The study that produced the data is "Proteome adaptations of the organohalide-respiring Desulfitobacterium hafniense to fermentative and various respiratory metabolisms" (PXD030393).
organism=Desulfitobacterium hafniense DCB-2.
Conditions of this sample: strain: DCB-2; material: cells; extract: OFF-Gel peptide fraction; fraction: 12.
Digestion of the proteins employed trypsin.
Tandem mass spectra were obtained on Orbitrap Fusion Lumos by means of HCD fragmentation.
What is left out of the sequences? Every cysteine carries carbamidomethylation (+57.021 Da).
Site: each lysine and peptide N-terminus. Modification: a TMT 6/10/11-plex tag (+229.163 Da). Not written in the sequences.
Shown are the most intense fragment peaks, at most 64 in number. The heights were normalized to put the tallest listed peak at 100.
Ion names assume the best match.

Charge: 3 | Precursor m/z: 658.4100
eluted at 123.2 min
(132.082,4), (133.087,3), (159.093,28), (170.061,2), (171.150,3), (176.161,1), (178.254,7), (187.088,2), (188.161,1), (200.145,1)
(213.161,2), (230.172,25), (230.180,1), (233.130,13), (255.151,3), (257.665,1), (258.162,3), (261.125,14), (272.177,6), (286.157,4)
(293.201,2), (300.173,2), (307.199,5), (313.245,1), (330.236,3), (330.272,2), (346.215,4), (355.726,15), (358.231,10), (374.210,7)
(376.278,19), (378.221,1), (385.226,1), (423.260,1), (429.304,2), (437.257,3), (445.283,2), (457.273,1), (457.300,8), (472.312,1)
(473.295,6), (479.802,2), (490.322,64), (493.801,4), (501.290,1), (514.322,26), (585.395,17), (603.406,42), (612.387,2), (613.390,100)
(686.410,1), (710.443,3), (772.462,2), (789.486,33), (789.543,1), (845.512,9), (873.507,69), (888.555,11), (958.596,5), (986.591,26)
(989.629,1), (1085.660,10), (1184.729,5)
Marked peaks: y1 (376.28) | y2 (490.32) | y3 (603.41) | y4 (789.49) | y5 (888.56) | b1 (358.23) | b2 (457.30) | b3 (514.32) | b4 (613.39) | b5 (710.44) | b6 (873.51) | b7 (986.59) | b8 (1085.66) | b9 (1184.73) | y2-H2O (472.31) | y2-NH3 (473.30) | y3-H2O (585.40) | y4-NH3 (772.46) | a1 (330.24) | a2 (429.30) | a6 (845.51) | a7 (958.60) | IV internal (213.16) | PY-CO internal (233.13) | VW-CO internal (258.16) | PY internal (261.13) | WL-CO internal (272.18) | VW internal (286.16) | WL internal (300.17) | PYI internal (374.21) | VVW internal (385.23) | imm W (159.09) | whole tag (230.17)
Peptide matches: {"QVGVPYIVVWLNK": 0.99}
Calculated monoisotopic mass: 1972.1915 Da
Mass error: +8.4 ppm
Bond coverage: 12 of 12
Source protein: Elongation factor Tu (tuf, B8G1W4)
Location: 125-137
Measured neutral mass: 1972.208 Da